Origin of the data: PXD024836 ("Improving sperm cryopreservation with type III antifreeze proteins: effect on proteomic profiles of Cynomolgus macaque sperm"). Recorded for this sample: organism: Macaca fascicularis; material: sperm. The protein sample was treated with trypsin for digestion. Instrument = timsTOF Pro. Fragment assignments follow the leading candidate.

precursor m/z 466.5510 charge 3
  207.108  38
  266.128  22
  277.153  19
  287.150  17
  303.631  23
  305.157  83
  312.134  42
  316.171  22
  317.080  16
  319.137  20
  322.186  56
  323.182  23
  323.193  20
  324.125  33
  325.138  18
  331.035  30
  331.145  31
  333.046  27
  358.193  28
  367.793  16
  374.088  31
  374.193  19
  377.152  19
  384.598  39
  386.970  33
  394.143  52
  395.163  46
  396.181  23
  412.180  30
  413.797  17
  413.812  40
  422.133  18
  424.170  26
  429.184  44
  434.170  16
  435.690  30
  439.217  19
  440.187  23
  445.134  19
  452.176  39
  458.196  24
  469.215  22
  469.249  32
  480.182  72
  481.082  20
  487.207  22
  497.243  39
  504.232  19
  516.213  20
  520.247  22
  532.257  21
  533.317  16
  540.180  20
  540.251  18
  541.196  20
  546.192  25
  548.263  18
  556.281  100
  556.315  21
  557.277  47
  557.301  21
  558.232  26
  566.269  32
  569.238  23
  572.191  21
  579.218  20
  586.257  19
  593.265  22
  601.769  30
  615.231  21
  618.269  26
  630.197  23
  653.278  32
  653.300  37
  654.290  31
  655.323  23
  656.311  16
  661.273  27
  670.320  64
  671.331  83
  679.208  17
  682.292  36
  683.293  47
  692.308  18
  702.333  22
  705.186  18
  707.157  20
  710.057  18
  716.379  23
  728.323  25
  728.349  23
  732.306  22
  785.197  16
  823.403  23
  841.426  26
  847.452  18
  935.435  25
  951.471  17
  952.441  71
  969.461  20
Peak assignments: 305.16 y2-NH3 | 322.19 y2 | 324.13 int. HEG | 377.15 int. QHE-H2O | 395.16 int. QHE | 429.18 b3 | 469.25 y3 | 541.20 b4-NH3 | 556.28 y4 | 558.23 b4 | 653.30 y5-NH3 | 670.32 y5 | 728.35 b6 | 823.40 y7-NH3 | 951.47 y8-H2O | 952.44 y8-NH3 | 969.46 y8
Suggested sequence: YQHEGINSFFR (0.99)
PTMs: none | Formula: C64H88N18O18 | Calculated mass: 1396.6524 Da | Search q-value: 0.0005 | Observed mass: 1396.631 Da | Specificity: one end was not made by the enzyme